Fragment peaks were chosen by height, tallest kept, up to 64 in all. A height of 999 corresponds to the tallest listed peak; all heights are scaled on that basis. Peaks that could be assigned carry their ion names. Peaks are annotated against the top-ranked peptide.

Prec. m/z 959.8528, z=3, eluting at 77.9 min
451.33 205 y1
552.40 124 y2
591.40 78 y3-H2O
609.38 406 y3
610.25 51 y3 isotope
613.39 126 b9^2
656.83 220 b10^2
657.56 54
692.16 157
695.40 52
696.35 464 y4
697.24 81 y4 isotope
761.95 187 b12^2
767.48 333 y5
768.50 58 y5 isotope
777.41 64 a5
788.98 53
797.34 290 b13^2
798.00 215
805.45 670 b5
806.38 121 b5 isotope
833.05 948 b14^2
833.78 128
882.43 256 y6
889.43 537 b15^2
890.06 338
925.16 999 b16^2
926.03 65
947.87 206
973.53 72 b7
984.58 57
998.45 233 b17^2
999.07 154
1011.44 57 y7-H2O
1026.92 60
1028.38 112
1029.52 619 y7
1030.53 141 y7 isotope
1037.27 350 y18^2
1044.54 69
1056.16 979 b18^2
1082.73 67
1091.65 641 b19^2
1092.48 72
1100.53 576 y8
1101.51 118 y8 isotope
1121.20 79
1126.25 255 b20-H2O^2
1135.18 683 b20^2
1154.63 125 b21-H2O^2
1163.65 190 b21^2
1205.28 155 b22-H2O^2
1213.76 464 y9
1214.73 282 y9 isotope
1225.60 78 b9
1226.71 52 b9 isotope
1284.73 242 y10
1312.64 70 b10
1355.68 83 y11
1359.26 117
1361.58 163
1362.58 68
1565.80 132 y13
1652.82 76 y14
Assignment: [+304.2071]-AANMIPAHDSPLAALAFDASGTK[+304.2071] [99%]
Chemical formula: C115[13C]14H207N29[15N]4O38S
Calculated monoisotopic mass: 2876.5352 Da
Explained intensity: 85%
Neutral mass: 2876.537 Da

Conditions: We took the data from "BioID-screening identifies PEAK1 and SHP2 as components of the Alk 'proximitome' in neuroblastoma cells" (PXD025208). Taxonomy: Homo sapiens. Streptavidin pull-down of biotinylated proteins, on-bead LysC/trypsin digestion, TMTpro 16-plex labelling, high-pH reversed-phase fractionation into 5 fractions; nanoLC C18 on Orbitrap Fusion Lumos, SPS-MS3 reporter quantitation. The sample: strain: neuroblastoma cell line expressing inducible ALK-BirA*; material: cells; extract: streptavidin pull-down of biotinylated proteins. Digestion protease: trypsin. Instrument = Orbitrap Fusion Lumos; fragmentation = CID. Fragment masses are of low resolution, good to about 0.5 m/z.